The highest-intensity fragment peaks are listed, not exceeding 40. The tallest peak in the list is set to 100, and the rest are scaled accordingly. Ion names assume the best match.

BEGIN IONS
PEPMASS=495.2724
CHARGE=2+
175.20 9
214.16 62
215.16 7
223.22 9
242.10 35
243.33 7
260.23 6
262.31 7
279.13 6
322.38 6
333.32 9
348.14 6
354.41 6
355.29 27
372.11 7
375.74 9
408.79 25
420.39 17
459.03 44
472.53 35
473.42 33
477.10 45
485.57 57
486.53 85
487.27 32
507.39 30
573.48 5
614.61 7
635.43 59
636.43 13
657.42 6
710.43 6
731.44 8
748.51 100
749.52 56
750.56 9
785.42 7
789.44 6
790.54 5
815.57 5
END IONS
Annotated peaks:
y1	175.20
y2	262.31
y3	333.32
y4	420.39
y5	507.39
y6	635.43
y7	748.51
b3	355.29
b6	657.42
b8	815.57
y7-17	731.44
b7-18	710.43
a2	214.16
parent-18(2+)	486.53
y6 iso1	636.43
y7 iso1	749.52
Hits:
1. (cam)-ALLQSSASR - moderate, 65%

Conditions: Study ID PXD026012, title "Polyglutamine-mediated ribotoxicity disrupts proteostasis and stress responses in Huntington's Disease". Species listed for the study: Homo sapiens and Mus musculus. The sample: method: CID, ion trap MS/MS peak list (MaxQuant). Proteolysis: trypsin. Fragment masses are of low resolution, good to about 0.5 m/z.